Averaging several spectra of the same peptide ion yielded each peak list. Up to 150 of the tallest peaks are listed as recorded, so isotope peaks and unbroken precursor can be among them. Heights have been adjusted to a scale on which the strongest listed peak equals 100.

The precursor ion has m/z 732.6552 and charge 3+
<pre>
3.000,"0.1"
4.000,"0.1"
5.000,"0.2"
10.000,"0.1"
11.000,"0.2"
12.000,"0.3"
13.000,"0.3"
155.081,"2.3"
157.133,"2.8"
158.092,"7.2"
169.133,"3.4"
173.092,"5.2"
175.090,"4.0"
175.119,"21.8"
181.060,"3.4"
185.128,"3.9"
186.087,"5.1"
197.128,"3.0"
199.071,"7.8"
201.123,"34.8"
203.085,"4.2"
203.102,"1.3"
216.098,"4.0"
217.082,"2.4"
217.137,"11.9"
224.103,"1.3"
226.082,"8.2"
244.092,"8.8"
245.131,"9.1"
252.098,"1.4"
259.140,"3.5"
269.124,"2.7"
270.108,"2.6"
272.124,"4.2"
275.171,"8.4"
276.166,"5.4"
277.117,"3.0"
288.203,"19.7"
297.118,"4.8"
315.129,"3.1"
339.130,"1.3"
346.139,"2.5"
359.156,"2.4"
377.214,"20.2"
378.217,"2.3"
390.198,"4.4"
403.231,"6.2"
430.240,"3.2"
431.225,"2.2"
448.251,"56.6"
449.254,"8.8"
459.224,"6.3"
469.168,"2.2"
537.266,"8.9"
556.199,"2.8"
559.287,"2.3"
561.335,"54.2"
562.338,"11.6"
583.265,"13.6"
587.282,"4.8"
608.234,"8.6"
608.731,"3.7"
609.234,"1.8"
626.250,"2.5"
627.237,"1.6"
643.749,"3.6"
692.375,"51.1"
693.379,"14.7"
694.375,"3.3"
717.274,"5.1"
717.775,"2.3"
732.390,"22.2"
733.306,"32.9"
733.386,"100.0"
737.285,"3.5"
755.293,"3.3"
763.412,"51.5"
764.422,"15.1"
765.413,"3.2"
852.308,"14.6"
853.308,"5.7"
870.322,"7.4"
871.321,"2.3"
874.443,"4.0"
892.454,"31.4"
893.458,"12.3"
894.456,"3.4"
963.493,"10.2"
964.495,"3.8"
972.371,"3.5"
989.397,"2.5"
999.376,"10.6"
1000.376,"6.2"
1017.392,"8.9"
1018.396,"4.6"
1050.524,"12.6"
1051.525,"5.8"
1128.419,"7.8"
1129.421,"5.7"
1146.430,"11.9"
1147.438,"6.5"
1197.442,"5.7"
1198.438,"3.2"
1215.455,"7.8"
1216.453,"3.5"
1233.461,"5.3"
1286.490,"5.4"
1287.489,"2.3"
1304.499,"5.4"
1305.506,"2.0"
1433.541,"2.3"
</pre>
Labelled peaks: 175.119: y1, 276.166: y2, 377.214: y3, 448.251: y4, 561.335: y5, 692.375: y6, 763.412: y7, 892.454: y8, 963.493: y9, 1050.524: y10, 244.092: b2, 315.129: b3, 626.250: b6, 755.293: b7, 870.322: b8, 1017.392: b9, 1146.430: b10, 1233.461: b11, 1304.499: b12, 1433.541: b13, 717.274: b13 2+, 158.092: y1-NH3, 259.140: y2-NH3, 430.240: y4-H2O, 431.225: y4-NH3, 874.443: y8-H2O, 226.082: b2-H2O, 297.118: b3-H2O, 737.285: b7-H2O, 852.308: b8-H2O, 999.376: b9-H2O, 1128.419: b10-H2O, 1215.455: b11-H2O, 1286.490: b12-H2O, 643.749: b12-H2O 2+, 216.098: a2, 989.397: a9, 155.081: internal AT-H2O, 157.133: internal LA-CO, 173.092: internal AT, 175.090: internal AM-CO, 185.128: internal LA, 186.087: internal NA, 199.071: internal ES-H2O, 203.085: internal AM, 203.102: internal TT, 217.082: internal ES, 217.137: internal ML-CO, 245.131: internal ML, 272.124: internal AEA, 277.117: internal FE, 359.156: internal SAEA, 469.168: internal SHED, 378.217: y3 isotope, 449.254: y4 isotope, 562.338: y5 isotope, 693.379: y6 isotope, 694.375: y6 2nd isotope, 717.775: b13 2+ isotope, 764.422: y7 isotope, 765.413: y7 2nd isotope, 853.308: b8-H2O isotope, 871.321: b8 isotope, 893.458: y8 isotope, 894.456: y8 2nd isotope, 964.495: y9 isotope, 1000.376: b9-H2O isotope, 1018.396: b9 isotope, 1051.525: y10 isotope, 1129.421: b10-H2O isotope, 1147.438: b10 isotope, 1216.453: b11-H2O isotope, 1287.489: b12-H2O isotope, 1305.506: b12 isotope
Putative IDs:
* ENASSHEDFESAEAMLATTR (99%)
Chemical formula: C89H138N26O37S
Calculated mass: 2194.9437 Da
Matched intensity: 68%
Bonds covered: 16 of 19
Stretches of unproven order: E1-N2, S4-H6

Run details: Species of origin: Escherichia coli. Method used for fragmentation: HCD.